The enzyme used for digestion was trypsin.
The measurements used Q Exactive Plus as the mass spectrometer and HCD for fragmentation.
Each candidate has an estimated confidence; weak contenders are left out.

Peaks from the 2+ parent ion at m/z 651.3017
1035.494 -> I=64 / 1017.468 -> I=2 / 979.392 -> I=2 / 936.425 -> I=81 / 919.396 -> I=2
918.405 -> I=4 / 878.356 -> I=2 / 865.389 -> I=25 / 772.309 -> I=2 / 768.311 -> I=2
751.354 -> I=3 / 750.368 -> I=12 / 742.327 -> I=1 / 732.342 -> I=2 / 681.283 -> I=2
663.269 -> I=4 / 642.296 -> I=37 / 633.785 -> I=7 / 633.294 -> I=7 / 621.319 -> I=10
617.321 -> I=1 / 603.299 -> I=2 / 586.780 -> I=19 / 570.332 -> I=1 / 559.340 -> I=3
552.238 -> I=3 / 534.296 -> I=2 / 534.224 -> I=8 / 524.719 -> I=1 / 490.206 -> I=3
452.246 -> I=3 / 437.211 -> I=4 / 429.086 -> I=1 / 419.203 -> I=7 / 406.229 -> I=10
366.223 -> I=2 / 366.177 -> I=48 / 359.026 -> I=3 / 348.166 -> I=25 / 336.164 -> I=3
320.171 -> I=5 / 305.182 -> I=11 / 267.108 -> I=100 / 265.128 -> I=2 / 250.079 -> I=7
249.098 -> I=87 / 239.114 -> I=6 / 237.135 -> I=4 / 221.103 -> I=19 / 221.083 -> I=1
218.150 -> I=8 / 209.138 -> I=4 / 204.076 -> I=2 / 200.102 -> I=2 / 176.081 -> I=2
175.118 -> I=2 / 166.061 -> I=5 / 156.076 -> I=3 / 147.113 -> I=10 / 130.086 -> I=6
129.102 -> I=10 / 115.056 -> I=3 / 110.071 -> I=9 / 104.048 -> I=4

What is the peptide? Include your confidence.
- EHVADESQTSAK (99%)

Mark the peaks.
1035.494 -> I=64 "y10" / 1017.468 -> I=2 "?" / 979.392 -> I=2 "?" / 936.425 -> I=81 "y9" / 919.396 -> I=2 "y9-NH3"
918.405 -> I=4 "?" / 878.356 -> I=2 "b8-H2O" / 865.389 -> I=25 "y8" / 772.309 -> I=2 "?" / 768.311 -> I=2 "b7"
751.354 -> I=3 "?" / 750.368 -> I=12 "y7" / 742.327 -> I=1 "?" / 732.342 -> I=2 "?" / 681.283 -> I=2 "b6"
663.269 -> I=4 "b6-H2O" / 642.296 -> I=37 "prec-H2O^2+" / 633.785 -> I=7 "?" / 633.294 -> I=7 "?" / 621.319 -> I=10 "y6"
617.321 -> I=1 "?" / 603.299 -> I=2 "?" / 586.780 -> I=19 "y11^2+" / 570.332 -> I=1 "?" / 559.340 -> I=3 "?"
552.238 -> I=3 "b5" / 534.296 -> I=2 "?" / 534.224 -> I=8 "b5-H2O" / 524.719 -> I=1 "?" / 490.206 -> I=3 "b9-H2O^2+"
452.246 -> I=3 "?" / 437.211 -> I=4 "b4" / 429.086 -> I=1 "?" / 419.203 -> I=7 "b4-H2O" / 406.229 -> I=10 "y4"
366.223 -> I=2 "?" / 366.177 -> I=48 "b3" / 359.026 -> I=3 "?" / 348.166 -> I=25 "b3-H2O" / 336.164 -> I=3 "?"
320.171 -> I=5 "?" / 305.182 -> I=11 "y3" / 267.108 -> I=100 "b2" / 265.128 -> I=2 "?" / 250.079 -> I=7 "?"
249.098 -> I=87 "b2-H2O" / 239.114 -> I=6 "a2" / 237.135 -> I=4 "internal-HV" / 221.103 -> I=19 "?" / 221.083 -> I=1 "?"
218.150 -> I=8 "y2" / 209.138 -> I=4 "internal-HV-CO" / 204.076 -> I=2 "?" / 200.102 -> I=2 "?" / 176.081 -> I=2 "?"
175.118 -> I=2 "?" / 166.061 -> I=5 "?" / 156.076 -> I=3 "?" / 147.113 -> I=10 "y1" / 130.086 -> I=6 "y1-NH3"
129.102 -> I=10 "y1-H2O" / 115.056 -> I=3 "?" / 110.071 -> I=9 "H immonium" / 104.048 -> I=4 "?"